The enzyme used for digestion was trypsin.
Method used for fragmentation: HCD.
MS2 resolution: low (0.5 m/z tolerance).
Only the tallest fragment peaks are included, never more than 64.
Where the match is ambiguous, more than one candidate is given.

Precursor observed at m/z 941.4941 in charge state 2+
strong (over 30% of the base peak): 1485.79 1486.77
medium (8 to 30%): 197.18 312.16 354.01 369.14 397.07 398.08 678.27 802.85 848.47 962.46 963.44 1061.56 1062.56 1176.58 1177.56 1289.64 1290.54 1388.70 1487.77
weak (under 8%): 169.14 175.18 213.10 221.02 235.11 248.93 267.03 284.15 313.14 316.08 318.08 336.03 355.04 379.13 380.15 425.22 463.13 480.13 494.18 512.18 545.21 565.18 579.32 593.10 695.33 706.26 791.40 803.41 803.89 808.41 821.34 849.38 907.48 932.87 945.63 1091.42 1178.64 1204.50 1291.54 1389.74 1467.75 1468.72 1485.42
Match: [+43.0058]-SEHPVIDVNGIVVFGTR, probability 0.85; anything else, probability 0.15
Mods: carbamylation on the N-terminus; Chemical formula: C83H132N24O26; Calculated mass: 1880.9745 Da; Precursor mass error: -0.4 ppm; Share of listed intensity explained: 75%
Explained peaks: 175.18 [y1], 480.13 [y4], 579.32 [y5], 678.27 [y6], 791.40 [y7], 848.47 [y8], 962.46 [y9], 1061.56 [y10], 1176.58 [y11], 1289.64 [y12], 1388.70 [y13], 1485.79 [y14], 397.07 [b3], 494.18 [b4], 593.10 [b5], 706.26 [b6], 821.34 [b7], 1091.42 [b10], 1204.50 [b11], 316.08 [y3-17], 463.13 [y4-17], 1467.75 [y14-18], 1468.72 [y14-17], 802.85 [y15-18^2], 379.13 [b3-18], 369.14 [a3], 565.18 [a5], 398.08 [b3 iso1], 849.38 [y8 iso1], 963.44 [y9 iso1], 1062.56 [y10 iso1], 1177.56 [y11 iso1], 1290.54 [y12 iso1], 1389.74 [y13 iso1], 1486.77 [y14 iso1]